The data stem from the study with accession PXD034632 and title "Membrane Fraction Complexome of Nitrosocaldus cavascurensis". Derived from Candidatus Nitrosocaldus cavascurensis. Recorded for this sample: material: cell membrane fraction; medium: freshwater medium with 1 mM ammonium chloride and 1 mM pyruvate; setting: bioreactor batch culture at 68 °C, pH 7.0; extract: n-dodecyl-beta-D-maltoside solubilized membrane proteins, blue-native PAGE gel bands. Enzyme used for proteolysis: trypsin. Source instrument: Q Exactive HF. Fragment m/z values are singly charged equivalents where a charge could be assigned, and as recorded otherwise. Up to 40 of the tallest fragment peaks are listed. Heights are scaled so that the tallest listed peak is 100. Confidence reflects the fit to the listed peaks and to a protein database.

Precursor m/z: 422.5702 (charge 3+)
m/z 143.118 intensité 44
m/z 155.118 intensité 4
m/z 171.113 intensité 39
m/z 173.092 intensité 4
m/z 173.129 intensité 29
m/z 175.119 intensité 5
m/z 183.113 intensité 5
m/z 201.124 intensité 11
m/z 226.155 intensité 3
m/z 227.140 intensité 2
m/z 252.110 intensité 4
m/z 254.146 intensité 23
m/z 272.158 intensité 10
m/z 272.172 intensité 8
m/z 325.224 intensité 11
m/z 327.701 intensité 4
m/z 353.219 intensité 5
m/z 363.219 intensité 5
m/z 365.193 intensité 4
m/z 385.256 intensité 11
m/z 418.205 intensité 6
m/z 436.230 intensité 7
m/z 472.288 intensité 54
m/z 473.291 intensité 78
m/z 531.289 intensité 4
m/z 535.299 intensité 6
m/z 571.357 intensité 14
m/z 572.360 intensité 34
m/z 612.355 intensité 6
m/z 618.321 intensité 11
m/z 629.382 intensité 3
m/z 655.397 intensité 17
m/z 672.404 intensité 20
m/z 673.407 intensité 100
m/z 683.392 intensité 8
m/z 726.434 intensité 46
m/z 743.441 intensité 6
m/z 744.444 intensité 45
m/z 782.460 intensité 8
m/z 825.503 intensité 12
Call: NHIAVLSLNER
P(correct): 90%
Runners-up: nothing close
Molecular formula: C54H92N18O17 | Calculated monoisotopic mass: 1264.6888 Da | Share of listed intensity explained: 7% | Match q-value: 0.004 | Protein: YNCE-like beta-propeller domain-containing protein (NCAV_0415, A0A2K5APS5) | Position in protein: 479-489 | Measured neutral mass: 1264.689 Da | Cleavage: one end was not made by the enzyme | Stretches of unproven order: N1-H2, N9-E10
Labelled peaks:
m/z 143.118 intensité 44 (?)
m/z 155.118 intensité 4 (?)
m/z 171.113 intensité 39 (?)
m/z 173.092 intensité 4 (?)
m/z 173.129 intensité 29 (?)
m/z 175.119 intensité 5 (y1)
m/z 183.113 intensité 5 (?)
m/z 201.124 intensité 11 (?)
m/z 226.155 intensité 3 (?)
m/z 227.140 intensité 2 (?)
m/z 252.110 intensité 4 (b2)
m/z 254.146 intensité 23 (?)
m/z 272.158 intensité 10 (?)
m/z 272.172 intensité 8 (?)
m/z 325.224 intensité 11 (?)
m/z 327.701 intensité 4 (?)
m/z 353.219 intensité 5 (?)
m/z 363.219 intensité 5 (?)
m/z 365.193 intensité 4 (b3)
m/z 385.256 intensité 11 (?)
m/z 418.205 intensité 6 (y3)
m/z 436.230 intensité 7 (b4)
m/z 472.288 intensité 54 (?)
m/z 473.291 intensité 78 (?)
m/z 531.289 intensité 4 (y4)
m/z 535.299 intensité 6 (b5)
m/z 571.357 intensité 14 (?)
m/z 572.360 intensité 34 (?)
m/z 612.355 intensité 6 (?)
m/z 618.321 intensité 11 (y5)
m/z 629.382 intensité 3 (?)
m/z 655.397 intensité 17 (?)
m/z 672.404 intensité 20 (?)
m/z 673.407 intensité 100 (?)
m/z 683.392 intensité 8 (?)
m/z 726.434 intensité 46 (?)
m/z 743.441 intensité 6 (?)
m/z 744.444 intensité 45 (?)
m/z 782.460 intensité 8 (?)
m/z 825.503 intensité 12 (?)